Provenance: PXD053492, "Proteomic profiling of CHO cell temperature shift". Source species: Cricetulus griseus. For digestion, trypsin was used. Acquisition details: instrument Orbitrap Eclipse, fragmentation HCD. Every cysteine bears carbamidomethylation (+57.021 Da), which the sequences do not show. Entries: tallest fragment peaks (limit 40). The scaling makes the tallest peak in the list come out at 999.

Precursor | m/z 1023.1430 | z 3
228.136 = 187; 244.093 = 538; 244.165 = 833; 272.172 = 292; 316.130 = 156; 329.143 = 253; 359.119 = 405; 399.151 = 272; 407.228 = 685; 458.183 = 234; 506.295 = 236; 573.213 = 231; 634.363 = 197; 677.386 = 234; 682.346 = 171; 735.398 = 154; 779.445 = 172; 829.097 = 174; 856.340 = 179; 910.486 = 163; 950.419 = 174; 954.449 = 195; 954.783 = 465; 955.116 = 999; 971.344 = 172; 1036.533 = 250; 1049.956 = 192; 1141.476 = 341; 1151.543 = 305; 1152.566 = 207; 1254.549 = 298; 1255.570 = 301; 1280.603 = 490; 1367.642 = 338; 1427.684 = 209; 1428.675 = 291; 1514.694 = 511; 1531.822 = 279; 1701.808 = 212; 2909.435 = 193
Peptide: DVNEDPGEDVALLSVSFEDTEATQVYPK
ID confidence: almost certain
Formula: C133H203N31O52 | Share of listed intensity explained: 60% | Cleavages seen: 18 of 27 | Neutral mass: 3066.407 Da
Identified fragments: 244.165 -> y2, 407.228 -> y3, 244.093 -> NE internal, 1514.694 -> y13, 1280.603 -> y11, 359.119 -> NED internal, 1141.476 -> b11, 1367.642 -> b13, 1151.543 -> y10, 1254.549 -> b12, 399.151 -> EDPG internal, 329.143 -> b3, 1036.533 -> y9, 506.295 -> y4, 458.183 -> b4, 573.213 -> b5, 1427.684 -> y12, 634.363 -> y5, 228.136 -> QV internal, 856.340 -> b8, 971.344 -> b9, 735.398 -> y6